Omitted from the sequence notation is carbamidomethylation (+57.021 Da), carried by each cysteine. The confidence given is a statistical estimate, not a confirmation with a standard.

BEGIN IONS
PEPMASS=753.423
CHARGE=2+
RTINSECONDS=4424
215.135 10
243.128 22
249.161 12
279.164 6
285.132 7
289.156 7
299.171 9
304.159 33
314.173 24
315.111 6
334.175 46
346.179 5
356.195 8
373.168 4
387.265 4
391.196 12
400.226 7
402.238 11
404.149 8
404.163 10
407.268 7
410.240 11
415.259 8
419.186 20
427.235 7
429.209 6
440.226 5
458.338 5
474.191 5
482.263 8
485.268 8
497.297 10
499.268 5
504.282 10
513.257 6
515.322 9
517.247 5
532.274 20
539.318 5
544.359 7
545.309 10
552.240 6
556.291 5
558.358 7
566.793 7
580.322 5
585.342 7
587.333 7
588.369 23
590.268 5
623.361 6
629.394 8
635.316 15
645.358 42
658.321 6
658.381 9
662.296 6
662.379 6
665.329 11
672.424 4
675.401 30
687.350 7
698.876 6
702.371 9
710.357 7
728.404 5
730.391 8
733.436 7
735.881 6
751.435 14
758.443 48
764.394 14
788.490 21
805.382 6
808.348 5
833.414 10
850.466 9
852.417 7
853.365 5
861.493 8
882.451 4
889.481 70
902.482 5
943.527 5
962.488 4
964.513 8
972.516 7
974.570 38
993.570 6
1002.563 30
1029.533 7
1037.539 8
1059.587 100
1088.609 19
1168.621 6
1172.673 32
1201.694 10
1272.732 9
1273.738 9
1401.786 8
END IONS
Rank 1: IGYLGLMLLLDER [very high, 99%]
Elemental formula: C69H116N16O19S
Theoretical neutral mass: 1504.8323 Da
Matched intensity: 42%
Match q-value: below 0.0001
Peak identities: 304.159 y2+, 419.186 y3+, 532.274 y4+, 645.358 y5+, 758.443 y6+, 889.481 y7+, 1002.563 y8+, 1059.587 y9+, 1172.673 y10+, 334.175 b3+, 504.282 b5+, 861.493 b8+, 974.570 b9+, 730.391 b7-H2O+, 391.196 internal GYLG

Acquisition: Taxon: Arabidopsis thaliana. The sample: extract: IgG bead affinity purification, in-gel tryptic digest. Digestion enzyme: trypsin. The experiment used maXis as its mass spectrometer.